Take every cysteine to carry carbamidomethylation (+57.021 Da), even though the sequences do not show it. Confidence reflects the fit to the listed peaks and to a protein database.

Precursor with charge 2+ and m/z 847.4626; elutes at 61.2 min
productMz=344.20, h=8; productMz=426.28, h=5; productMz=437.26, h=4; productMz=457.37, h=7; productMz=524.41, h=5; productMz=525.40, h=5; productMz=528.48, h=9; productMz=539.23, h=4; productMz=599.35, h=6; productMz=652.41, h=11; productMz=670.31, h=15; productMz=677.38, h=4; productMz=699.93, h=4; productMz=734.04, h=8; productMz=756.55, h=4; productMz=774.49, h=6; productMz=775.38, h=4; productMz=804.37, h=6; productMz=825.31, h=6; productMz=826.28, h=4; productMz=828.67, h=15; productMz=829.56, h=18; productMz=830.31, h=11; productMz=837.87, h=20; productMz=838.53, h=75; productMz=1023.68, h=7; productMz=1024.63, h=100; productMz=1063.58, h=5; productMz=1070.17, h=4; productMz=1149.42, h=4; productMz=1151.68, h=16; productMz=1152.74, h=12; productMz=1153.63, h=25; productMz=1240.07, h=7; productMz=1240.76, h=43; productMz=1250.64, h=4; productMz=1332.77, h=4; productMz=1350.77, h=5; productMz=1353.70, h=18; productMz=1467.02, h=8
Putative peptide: QVLLSEPQEAAALYR[Label:13C(6)]
P(correct): 99%
Modified residues: a heavy SILAC label on R15
Elemental formula: C69[13C]6H122N20O24
Monoisotopic mass: 1692.9142 Da
Precursor mass error: -2.1 ppm
Share of listed intensity explained: 70%
Bonds covered: 9 of 14
Protein's organism: Mus musculus
Observed mass: 1692.911 Da
Annotated peaks:
y2	344.20
y3	457.37
y4	528.48
y5	599.35
y9	1024.63
y10	1153.63
y11	1240.76
y12	1353.70
y12^2	677.38
y13	1467.02
y13^2	734.04
b13	1350.77
y14-H2O^2	774.49
b4-NH3	437.26
b5-NH3	524.41
b13-H2O	1332.77
a4	426.28
b6-H2O or y6-H2O	652.41
y6 or b6	670.31
p-H2O^2	838.53

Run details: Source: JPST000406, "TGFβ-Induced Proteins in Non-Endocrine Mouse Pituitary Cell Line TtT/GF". Organism(s): Mus musculus. The digesting enzyme was trypsin. Spectrometer: LTQ Orbitrap. Low-resolution MS/MS; allow 0.5 m/z on fragment masses.